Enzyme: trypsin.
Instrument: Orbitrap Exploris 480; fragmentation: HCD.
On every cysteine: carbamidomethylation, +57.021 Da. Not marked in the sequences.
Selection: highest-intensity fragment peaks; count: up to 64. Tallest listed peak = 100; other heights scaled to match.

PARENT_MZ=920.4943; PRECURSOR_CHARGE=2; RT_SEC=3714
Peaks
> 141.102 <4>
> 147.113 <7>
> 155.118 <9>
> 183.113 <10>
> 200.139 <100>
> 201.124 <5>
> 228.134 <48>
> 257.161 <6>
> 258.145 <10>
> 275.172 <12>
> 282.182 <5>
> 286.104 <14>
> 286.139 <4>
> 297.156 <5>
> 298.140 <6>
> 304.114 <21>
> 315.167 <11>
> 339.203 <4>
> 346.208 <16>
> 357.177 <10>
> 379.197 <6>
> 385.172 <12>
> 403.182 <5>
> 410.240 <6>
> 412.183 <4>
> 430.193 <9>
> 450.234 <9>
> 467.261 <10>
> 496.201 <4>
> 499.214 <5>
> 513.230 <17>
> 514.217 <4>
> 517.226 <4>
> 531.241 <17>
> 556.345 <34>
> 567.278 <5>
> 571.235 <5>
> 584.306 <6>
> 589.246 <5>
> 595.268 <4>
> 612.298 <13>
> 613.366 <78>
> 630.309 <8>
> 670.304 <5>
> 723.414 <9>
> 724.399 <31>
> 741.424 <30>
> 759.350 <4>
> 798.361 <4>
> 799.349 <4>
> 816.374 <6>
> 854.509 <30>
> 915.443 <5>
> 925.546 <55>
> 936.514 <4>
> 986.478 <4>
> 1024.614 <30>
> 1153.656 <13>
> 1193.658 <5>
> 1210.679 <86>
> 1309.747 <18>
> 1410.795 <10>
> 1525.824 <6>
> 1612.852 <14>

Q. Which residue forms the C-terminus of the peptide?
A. Lysine, K.

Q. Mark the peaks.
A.
200.139  a2
1210.679  y12
613.366  y6
925.546  y9
228.134  b2
556.345  y5
724.399  y7-NH3
854.509  y8
1024.614  y10
741.424  y7
304.114  internal SDT
1309.747  y13
531.241  b5
513.230  b5-H2O
346.208  y3
286.104  internal SDT-H2O
1612.852  y16
1153.656  y11
612.298  b6-H2O
275.172  y2
315.167  b3
183.113  internal IS-H2O
357.177  internal GEVA
1410.795  y14
258.145  y2-NH3
430.193  b4
630.309  b6
147.113  y1
257.161  y2-H2O
816.374  b8
410.240  internal PLAQ
1525.824  y15
298.140  b3-NH3
1193.658  y12-NH3
282.182  internal PLA
670.304  b7-NH3
297.156  b3-H2O
201.124  internal IS
915.443  b9
403.182  internal SDTV
286.139  internal VGE
514.217  b5-NH3
412.183  b4-H2O
798.361  b8-H2O
339.203  internal GPLA
986.478  b10
799.349  b8-NH3

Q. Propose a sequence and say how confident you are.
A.
1. NISDTVGEVAIQGPLAQK, 0.99

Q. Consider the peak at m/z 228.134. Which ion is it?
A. Assignment for m/z 228.134: b2, i.e. the first 2 residues (NI), charge 1+.

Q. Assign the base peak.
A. mz=200.139; ion=a2; description=the first 2 residues (NI), charge 1+, minus CO